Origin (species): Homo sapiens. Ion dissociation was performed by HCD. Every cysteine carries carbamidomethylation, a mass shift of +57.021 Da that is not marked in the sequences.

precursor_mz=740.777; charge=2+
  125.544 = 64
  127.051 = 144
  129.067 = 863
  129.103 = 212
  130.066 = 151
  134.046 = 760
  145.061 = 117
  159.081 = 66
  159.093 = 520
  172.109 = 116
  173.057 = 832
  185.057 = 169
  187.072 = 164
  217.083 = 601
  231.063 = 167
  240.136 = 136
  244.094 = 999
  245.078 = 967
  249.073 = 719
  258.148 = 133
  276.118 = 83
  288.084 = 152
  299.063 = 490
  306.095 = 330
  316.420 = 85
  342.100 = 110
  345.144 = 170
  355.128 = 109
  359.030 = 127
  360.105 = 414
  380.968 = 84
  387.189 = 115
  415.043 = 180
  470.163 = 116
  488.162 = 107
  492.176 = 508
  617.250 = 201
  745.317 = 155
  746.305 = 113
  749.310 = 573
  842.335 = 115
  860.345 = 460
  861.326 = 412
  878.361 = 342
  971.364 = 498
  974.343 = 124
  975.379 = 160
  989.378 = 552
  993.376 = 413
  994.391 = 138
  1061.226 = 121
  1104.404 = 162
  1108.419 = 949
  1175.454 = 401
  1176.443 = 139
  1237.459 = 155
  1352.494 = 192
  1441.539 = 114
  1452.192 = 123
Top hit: GADEDDEKEWGDD - firm, 99%
PTMs: none | Molecular formula: C59H81N15O30 | Theoretical neutral mass: 1479.5274 Da | Intensity explained: 79% | Backbone bonds with an ion: 10 of 12 | Source protein: Spliceosome associated factor 3, U4/U6 recycling protein (SART3, Q15020) | Position in protein: 624-636 | Observed mass: 1479.539 Da
Fragment annotation:
129.067,b2
134.046,y1
145.061,internal GD-CO
159.093,immonium W
173.057,internal GD
187.072,internal AD
217.083,internal DE-CO
231.063,y2-H2O
240.136,internal EK-H2O
244.094,b3
245.078,internal DE
249.073,y2
258.148,internal EK
288.084,y3-H2O
306.095,y3
355.128,b4-H2O
360.105,internal DED
387.189,internal EKE
470.163,b5-H2O
488.162,b5
492.176,y4
749.310,y6
842.335,b8-H2O
860.345,y7-H2O
861.326,y7-NH3
878.361,y7
971.364,b9-H2O
975.379,y8-H2O
989.378,b9
993.376,y8
1108.419,y9
1175.454,b10
1237.459,y10
1352.494,y11